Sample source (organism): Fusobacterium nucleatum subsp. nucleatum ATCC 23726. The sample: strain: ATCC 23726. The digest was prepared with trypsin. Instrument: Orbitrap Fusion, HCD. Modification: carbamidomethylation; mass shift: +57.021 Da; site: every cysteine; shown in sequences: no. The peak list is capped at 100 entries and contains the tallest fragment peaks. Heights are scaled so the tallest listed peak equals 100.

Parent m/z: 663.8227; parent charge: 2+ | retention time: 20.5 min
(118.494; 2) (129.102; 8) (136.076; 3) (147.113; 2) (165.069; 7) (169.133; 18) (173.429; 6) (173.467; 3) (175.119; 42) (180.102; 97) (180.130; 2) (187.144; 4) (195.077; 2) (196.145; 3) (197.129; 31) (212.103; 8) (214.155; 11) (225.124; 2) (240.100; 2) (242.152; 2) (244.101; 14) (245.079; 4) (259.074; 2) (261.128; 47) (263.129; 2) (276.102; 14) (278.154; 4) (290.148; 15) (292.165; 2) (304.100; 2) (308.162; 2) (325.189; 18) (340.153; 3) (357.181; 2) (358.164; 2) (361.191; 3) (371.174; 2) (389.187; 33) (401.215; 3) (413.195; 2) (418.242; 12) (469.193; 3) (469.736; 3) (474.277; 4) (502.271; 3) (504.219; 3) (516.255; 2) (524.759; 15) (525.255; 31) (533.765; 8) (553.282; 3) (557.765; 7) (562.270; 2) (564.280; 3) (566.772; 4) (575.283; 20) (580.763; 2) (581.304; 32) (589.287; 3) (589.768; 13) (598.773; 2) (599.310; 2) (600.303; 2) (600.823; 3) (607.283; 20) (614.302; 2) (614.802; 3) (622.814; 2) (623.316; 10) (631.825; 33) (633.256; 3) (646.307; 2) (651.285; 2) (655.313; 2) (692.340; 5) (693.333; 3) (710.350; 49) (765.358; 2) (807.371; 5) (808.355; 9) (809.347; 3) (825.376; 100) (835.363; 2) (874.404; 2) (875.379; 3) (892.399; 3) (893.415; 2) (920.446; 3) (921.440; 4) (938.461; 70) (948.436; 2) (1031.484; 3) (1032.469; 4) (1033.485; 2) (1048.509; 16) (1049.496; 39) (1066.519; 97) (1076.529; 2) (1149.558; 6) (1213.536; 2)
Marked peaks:
m/z 175.119: y1
m/z 290.148: y2
m/z 418.242: y3
m/z 581.304: y4
m/z 710.350: y5
m/z 825.376: y6
m/z 413.195: y6^2
m/z 938.461: y7
m/z 469.736: y7^2
m/z 1066.519: y8
m/z 533.765: y8^2
m/z 607.283: y9^2
m/z 261.128: b2
m/z 389.187: b3
m/z 502.271: b4
m/z 401.215: y3-17
m/z 564.280: y4-17
m/z 692.340: y5-18
m/z 807.371: y6-18
m/z 808.355: y6-17
m/z 920.446: y7-18
m/z 921.440: y7-17
m/z 1048.509: y8-18
m/z 1049.496: y8-17
m/z 524.759: y8-18^2
m/z 525.255: y8-17^2
m/z 1149.558: y9-64
m/z 575.283: y9-64^2
m/z 598.773: y9-17^2
m/z 197.129: b2-64
m/z 325.189: b3-64
m/z 371.174: b3-18
m/z 361.191: a3
m/z 474.277: a4
m/z 631.825: precursor-64^2
m/z 655.313: precursor-17^2
m/z 214.155: QI-28 internal
m/z 242.152: QI internal
m/z 245.079: DE internal
m/z 276.102: M(ox)Q internal
m/z 292.165: YK internal
m/z 340.153: IDE-18 internal
m/z 357.181: QID internal
m/z 358.164: IDE internal
m/z 136.076: immonium Y
Proposed peptides:
  LM(ox)QIDEYKDR - very strong
Mods: oxidation on M2; Elemental formula: C56H91N15O20S; Matched intensity: 73%; Bonds covered: 9 of 9; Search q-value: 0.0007; Order not shown by the fragments: none